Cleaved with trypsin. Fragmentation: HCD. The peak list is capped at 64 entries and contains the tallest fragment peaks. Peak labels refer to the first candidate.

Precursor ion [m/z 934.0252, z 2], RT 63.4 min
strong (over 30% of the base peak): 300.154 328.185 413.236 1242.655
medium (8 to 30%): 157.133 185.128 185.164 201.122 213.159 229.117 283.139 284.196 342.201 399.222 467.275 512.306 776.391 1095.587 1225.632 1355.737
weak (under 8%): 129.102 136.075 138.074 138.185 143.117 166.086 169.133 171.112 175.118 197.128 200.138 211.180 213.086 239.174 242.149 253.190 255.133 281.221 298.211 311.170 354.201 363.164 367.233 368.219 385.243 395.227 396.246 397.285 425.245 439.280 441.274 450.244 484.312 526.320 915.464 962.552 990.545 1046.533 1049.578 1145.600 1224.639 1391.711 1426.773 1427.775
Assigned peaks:
* 166.086 = y1 +F
* 776.391 = y7
* 1046.533 = y9 +NR
* 1145.600 = y10 +V
* 1242.655 = y11 +P
* 1355.737 = y12 +I
* 1426.773 = y13 +A
* 213.159 = b2 +VL
* 328.185 = b3 +D
* 512.306 = b5 +LA
* 363.164 = y3-18
* 915.464 = y8-17
* 1224.639 = y11-18
* 1225.632 = y11-17
* 185.164 = a2
* 484.312 = a5
* 157.133 = int(LA-28)
* 169.133 = int(PV-28)
* 185.128 = int(LA)
* 197.128 = int(PV)
* 201.122 = int(LD-28)
* 229.117 = int(LD)
* 242.149 = int(QL)
* 283.139 = int(PGQ)
* 298.211 = int(LAI)
* 300.154 = int(DLA)
* 311.170 = int(PVN)
* 342.201 = int(LDL)
* 413.236 = int(LDLA)
* 1427.775 = y13+i
Proposed peptides:
* VLDLAIPVNRPGQLQSF, doubtful, 35%
* VLDLAIPVNRPGQIQSF, doubtful, 30%
* VLDLALPVNRPGQLQSF, doubtful, 30%
I/L variants: identical fragment masses.
Precursor neutral mass: 1866.036 Da